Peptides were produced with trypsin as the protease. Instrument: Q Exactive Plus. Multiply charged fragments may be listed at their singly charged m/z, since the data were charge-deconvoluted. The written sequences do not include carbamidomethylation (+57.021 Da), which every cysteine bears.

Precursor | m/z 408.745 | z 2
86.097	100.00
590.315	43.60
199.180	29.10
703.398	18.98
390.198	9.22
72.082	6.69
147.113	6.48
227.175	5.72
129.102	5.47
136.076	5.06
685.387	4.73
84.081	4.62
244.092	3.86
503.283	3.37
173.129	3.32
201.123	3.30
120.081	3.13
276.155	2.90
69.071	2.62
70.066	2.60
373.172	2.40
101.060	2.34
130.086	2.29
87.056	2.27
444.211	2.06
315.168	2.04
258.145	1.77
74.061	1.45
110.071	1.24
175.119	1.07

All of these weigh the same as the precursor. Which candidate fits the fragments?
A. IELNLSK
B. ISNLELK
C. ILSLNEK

Which one? C, ILSLNEK.

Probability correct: 99%
Peaks accounted for:
84.081  immonium K-NH3
86.097  immonium L/I
87.056  immonium N
129.102  y1-H2O+
130.086  y1-NH3+
147.113  y1+
173.129  LS-CO internal
199.180  a2+
201.123  LS internal
227.175  b2+
244.092  NE internal
258.145  y2-H2O+
276.155  y2+
315.168  SLN internal
373.172  y3-NH3+
390.198  y3+
444.211  SLNE internal
503.283  y4+
590.315  y5+
685.387  y6-H2O+
703.398  y6+